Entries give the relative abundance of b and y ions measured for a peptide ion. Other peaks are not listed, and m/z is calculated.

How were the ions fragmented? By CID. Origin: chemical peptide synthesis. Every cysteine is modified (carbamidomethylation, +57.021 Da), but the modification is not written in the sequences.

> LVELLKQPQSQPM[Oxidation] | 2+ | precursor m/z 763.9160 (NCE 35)
263.106=415 [y2+]; 342.202=49 [b3+]; 391.165=31 [y3+]; 455.286=129 [b4+]; 461.292=11 [b8++]; 478.197=40 [y4+]; 480.234=4 [y8++]; 525.321=17 [b9++]
568.370=395 [b5+]; 593.318=38 [y10++]; 606.255=24 [y5+]; 632.867=57 [b11++]; 657.840=70 [y11++]; 681.393=55 [b12++]; 696.465=242 [b6+]; 703.308=775 [y6+]
707.374=59 [y12++]; 824.524=620 [b7+]; 831.367=485 [y7+]; 921.577=22 [b8+]; 959.461=405 [y8+]; 1049.635=124 [b9+]; 1072.546=114 [y9+]; 1136.667=96 [b10+]
1185.630=31 [y10+]; 1264.726=999 [b11+]; 1314.672=12 [y11+]; 1361.779=10 [b12+]

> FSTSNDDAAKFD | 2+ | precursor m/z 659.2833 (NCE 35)
235.108=90 [b2+]; 281.113=565 [y2+]; 336.155=11 [b3+]; 391.172=20 [y7++]; 409.208=793 [y3+]; 423.187=23 [b4+]; 448.193=12 [y8++]; 480.245=260 [y4+]
491.709=9 [y9++]; 519.230=64 [b10++]; 537.230=63 [b5+]; 542.233=406 [y10++]; 551.282=234 [y5+]; 585.749=96 [y11++]; 592.765=510 [b11++]; 652.257=37 [b6+]
666.309=97 [y6+]; 767.284=125 [b7+]; 781.336=222 [y7+]; 838.321=98 [b8+]; 895.379=242 [y8+]; 909.358=451 [b9+]; 982.411=342 [y9+]; 1037.453=999 [b10+]
1083.459=457 [y10+]; 1170.491=79 [y11+]; 1184.522=14 [b11+]

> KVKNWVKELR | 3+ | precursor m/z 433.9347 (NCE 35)
175.119=34 [y1+]; 209.126=2 [y3++]; 228.171=40 [b2+]; 273.174=66 [y4++]; 288.203=509 [y2+]; 322.708=36 [y5++]; 328.698=9 [b5++]; 356.266=130 [b3+]
378.232=83 [b6++]; 415.748=28 [y6++]; 417.246=242 [y3+]; 442.279=27 [b7++]; 470.309=6 [b4+]; 472.769=176 [y7++]; 506.801=188 [b8++]; 536.817=573 [y8++]
545.341=602 [y4+]; 563.343=34 [b9++]; 586.351=999 [y9++]; 644.409=64 [y5+]; 656.388=30 [b5+]; 755.456=44 [b6+]; 830.488=42 [y6+]; 944.531=65 [y7+]
1012.594=1 [b8+]; 1072.626=1 [y8+]; 1125.678=1 [b9+]

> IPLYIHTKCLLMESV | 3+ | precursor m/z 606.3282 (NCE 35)
205.118=103 [y2+]; 211.144=40 [b2+]; 324.228=65 [b3+]; 334.161=38 [y3+]; 369.221=21 [b6++]; 465.201=66 [y4+]; 483.792=39 [b8++]; 487.292=40 [b4+]
490.251=23 [y8++]; 540.775=130 [y9++]; 563.807=91 [b9++]; 578.285=330 [y5+]; 600.376=40 [b5+]; 620.350=74 [b10++]; 665.846=24 [y11++]; 676.892=152 [b11++]
691.370=8 [y6+]; 737.434=57 [b6+]; 742.412=406 [b12++]; 747.378=97 [y12++]; 803.920=501 [y13++]; 806.933=983 [b13++]; 838.482=24 [b7+]; 850.449=405 [b14++]
851.400=128 [y7+]; 852.447=999 [y14++]; 966.577=19 [b8+]; 979.495=14 [y8+]; 1080.543=23 [y9+]; 1126.608=12 [b9+]; 1239.692=7 [b10+]; 1352.776=4 [b11+]

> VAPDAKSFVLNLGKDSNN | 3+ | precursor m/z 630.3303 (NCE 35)
247.104=10 [y2+]; 268.166=3 [b3+]; 289.132=1 [y5++]; 334.136=10 [y3+]; 335.182=2 [b7++]; 374.185=13 [y7++]; 383.193=6 [b4+]; 408.716=4 [b8++]
431.207=55 [y8++]; 449.163=17 [y4+]; 454.230=23 [b5+]; 458.250=18 [b9++]; 487.749=57 [y9++]; 514.792=53 [b10++]; 537.283=8 [y10++]; 571.814=229 [b11++]
577.258=43 [y5+]; 582.325=18 [b6+]; 610.817=22 [y11++]; 634.279=59 [y6+]; 654.333=4 [y12++]; 656.867=19 [b13++]; 669.357=5 [b7+]; 718.381=17 [y13++]
720.914=40 [b14++]; 747.363=95 [y7+]; 753.899=40 [y14++]; 778.428=23 [b15++]; 811.413=27 [y15++]; 816.425=20 [b8+]; 821.944=87 [b16++]; 859.939=999 [y16++]
861.406=130 [y8+]; 878.965=343 [b17++]; 895.458=20 [y17++]; 915.493=54 [b9+]; 974.490=11 [y9+]; 1028.578=48 [b10+]; 1073.559=2 [y10+]; 1142.620=18 [b11+]
1220.627=1 [y11+]; 1255.704=1 [b12+]; 1307.659=1 [y12+]; 1312.726=1 [b13+]

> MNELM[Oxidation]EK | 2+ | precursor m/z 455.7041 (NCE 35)
147.113=20 [y1+]; 246.091=299 [b2+]; 268.641=1 [y4++]; 276.155=78 [y2+]; 333.162=5 [y5++]; 375.133=207 [b3+]; 390.184=75 [y6++]; 423.191=534 [y3+]
488.217=45 [b4+]; 536.275=444 [y4+]; 635.253=34 [b5+]; 665.317=999 [y5+]; 764.295=38 [b6+]; 779.360=791 [y6+]

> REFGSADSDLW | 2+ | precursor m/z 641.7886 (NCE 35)
205.097=197 [y1+]; 286.151=24 [b2+]; 318.181=80 [y2+]; 324.659=1 [b6++]; 382.172=5 [b7++]; 425.688=7 [b8++]; 433.208=47 [y3+]; 433.219=47 [b3+]
483.202=90 [b9++]; 490.241=19 [b4+]; 520.240=36 [y4+]; 539.744=310 [b10++]; 577.273=53 [b5+]; 648.310=45 [b6+]; 706.304=29 [y6+]; 763.337=82 [b7+]
793.336=11 [y7+]; 850.358=70 [y8+]; 850.369=70 [b8+]; 965.396=231 [b9+]; 997.426=25 [y9+]; 1078.480=999 [b10+]; 1126.469=1 [y10+]

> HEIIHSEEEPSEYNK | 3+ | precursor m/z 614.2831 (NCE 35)
247.142=14 [b4++]; 261.156=65 [y2+]; 267.109=131 [b2+]; 315.672=140 [b5++]; 359.188=214 [b6++]; 369.177=229 [y6++]; 380.193=83 [b3+]; 424.219=480 [y3+]
433.698=12 [y7++]; 488.230=512 [b8++]; 493.277=303 [b4+]; 498.219=10 [y8++]; 552.751=710 [b9++]; 553.262=732 [y4+]; 601.278=80 [b10++]; 606.257=460 [y10++]
630.336=231 [b5+]; 640.294=155 [y5+]; 644.794=48 [b11++]; 674.786=92 [y11++]; 709.315=301 [b12++]; 717.368=152 [b6+]; 731.328=67 [y12++]; 737.346=999 [y6+]
787.870=215 [y13++]; 790.847=191 [b13++]; 846.410=32 [b7+]; 852.392=361 [y14++]; 866.389=214 [y7+]; 975.453=58 [b8+]; 995.432=223 [y8+]; 1104.496=220 [b9+]
1124.474=93 [y9+]; 1201.548=6 [b10+]; 1211.506=117 [y10+]; 1348.565=5 [y11+]; 1417.623=12 [b12+]; 1461.649=3 [y12+]

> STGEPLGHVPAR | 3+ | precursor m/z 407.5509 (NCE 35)
172.108=3 [y3++]; 175.119=3 [y1+]; 189.087=163 [b2+]; 221.642=1 [y4++]; 246.108=4 [b3+]; 246.156=4 [y2+]; 290.172=30 [y5++]; 318.682=14 [y6++]
343.209=62 [y3+]; 375.151=79 [b4+]; 375.224=79 [y7++]; 390.188=25 [b8++]; 423.751=306 [y8++]; 439.722=10 [b9++]; 442.277=19 [y4+]; 472.204=5 [b5+]
488.248=46 [b10++]; 488.272=46 [y9++]; 516.783=999 [y10++]; 523.767=2 [b11++]; 567.307=53 [y11++]; 579.336=3 [y5+]; 585.288=8 [b6+]; 636.358=5 [y6+]
642.309=2 [b7+]; 779.368=1 [b8+]; 846.494=2 [y8+]; 1032.558=1 [y10+]

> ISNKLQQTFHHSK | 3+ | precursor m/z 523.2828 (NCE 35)
147.113=2 [y1+]; 186.106=5 [y3++]; 201.123=67 [b2+]; 222.134=3 [b4++]; 234.145=39 [y2+]; 254.635=8 [y4++]; 315.166=11 [b3+]; 328.169=18 [y5++]
342.706=18 [b6++]; 371.204=81 [y3+]; 378.693=27 [y6++]; 406.735=12 [b7++]; 443.261=95 [b4+]; 457.259=123 [b8++]; 506.752=206 [y8++]; 508.263=248 [y4+]
556.345=26 [b5+]; 563.294=123 [y9++]; 599.322=92 [b10++]; 627.341=94 [y10++]; 655.331=121 [y5+]; 667.852=86 [b11++]; 684.363=519 [y11++]; 684.404=519 [b6+]
711.368=84 [b12++]; 727.879=999 [y12++]; 756.379=86 [y6+]; 812.462=23 [b7+]; 884.437=25 [y7+]; 913.510=8 [b8+]; 1012.496=3 [y8+]; 1060.579=10 [b9+]
1125.580=7 [y9+]; 1197.637=1 [b10+]

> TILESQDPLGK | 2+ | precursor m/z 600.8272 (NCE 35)
204.134=47 [y2+]; 215.139=272 [b2+]; 317.218=12 [y3+]; 328.223=131 [b3+]; 329.182=23 [y6++]; 414.271=300 [y4+]; 437.219=12 [y8++]; 457.266=188 [b4+]
493.761=684 [y9++]; 529.298=223 [y5+]; 544.298=90 [b5+]; 550.303=27 [y10++]; 657.357=122 [y6+]; 672.356=131 [b6+]; 744.389=469 [y7+]; 787.383=244 [b7+]
873.431=420 [y8+]; 884.436=11 [b8+]; 986.515=999 [y9+]; 997.520=118 [b9+]; 1054.542=119 [b10+]; 1099.599=4 [y10+]

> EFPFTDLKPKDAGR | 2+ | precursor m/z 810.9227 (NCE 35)
232.140=3 [y2+]; 277.118=8 [b2+]; 303.178=218 [y3+]; 374.171=9 [b3+]; 386.227=2 [y7++]; 418.204=42 [y4+]; 489.750=6 [b8++]; 500.283=7 [y9++]
521.239=5 [b4+]; 538.277=5 [b9++]; 546.299=28 [y5+]; 550.807=44 [y10++]; 602.324=7 [b10++]; 622.287=11 [b5+]; 624.341=15 [y11++]; 643.352=516 [y6+]
659.838=19 [b11++]; 672.867=999 [y12++]; 695.356=5 [b12++]; 737.314=61 [b6+]; 746.401=211 [y13++]; 771.447=158 [y7+]; 850.398=73 [b7+]; 884.531=252 [y8+]
978.493=32 [b8+]; 999.558=87 [y9+]; 1075.546=8 [b9+]; 1100.606=57 [y10+]; 1203.641=17 [b10+]; 1247.674=24 [y11+]; 1318.668=114 [b11+]; 1344.727=34 [y12+]
1389.705=4 [b12+]; 1446.726=32 [b13+]; 1491.795=1 [y13+]

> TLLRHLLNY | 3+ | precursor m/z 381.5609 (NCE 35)
182.081=108 [y1+]; 215.139=17 [b2+]; 242.666=1 [b4++]; 296.124=10 [y2+]; 311.195=3 [b5++]; 330.179=1 [y5++]; 367.737=17 [b6++]; 408.230=1 [y6++]
409.208=2 [y3+]; 424.279=40 [b7++]; 464.772=65 [y7++]; 481.301=999 [b8++]; 484.324=1 [b4+]; 521.314=4 [y8++]; 522.292=2 [y4+]; 621.383=2 [b5+]
734.467=2 [b6+]